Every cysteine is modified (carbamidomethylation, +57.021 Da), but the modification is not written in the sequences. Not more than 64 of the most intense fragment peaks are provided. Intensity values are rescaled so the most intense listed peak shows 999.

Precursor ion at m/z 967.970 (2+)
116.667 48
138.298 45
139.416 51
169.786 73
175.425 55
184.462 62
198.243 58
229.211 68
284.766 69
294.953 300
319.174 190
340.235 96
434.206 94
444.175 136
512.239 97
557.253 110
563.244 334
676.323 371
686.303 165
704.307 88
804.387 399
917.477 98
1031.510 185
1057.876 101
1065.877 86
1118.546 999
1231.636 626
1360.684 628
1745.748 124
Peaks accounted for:
- 319.174: y3
- 434.206: y4
- 444.175: b5-H2O
- 557.253: b6-H2O
- 563.244: y5
- 676.323: y6
- 686.303: b7-H2O
- 704.307: b7
- 804.387: y7
- 917.477: y8
- 1031.510: y9
- 1118.546: y10
- 1231.636: y11
- 1360.684: y12
Proposed peptide: SSEGTLEISNIQIEDSGR
P(correct): 99%
Modifications: none; Elemental formula: C78H131N23O34; Calculated mass: 1933.9229 Da; Backbone bonds with an ion: 10 of 17; Source protein: Leucine-rich repeat neuronal protein 1 (LRRN1, Q6UXK5); Measured neutral mass: 1933.925 Da; Residues whose order the peaks leave open: S1-L6, S16-R18

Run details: The sample under study is from Homo sapiens. The technique used to fragment the peptides was HCD.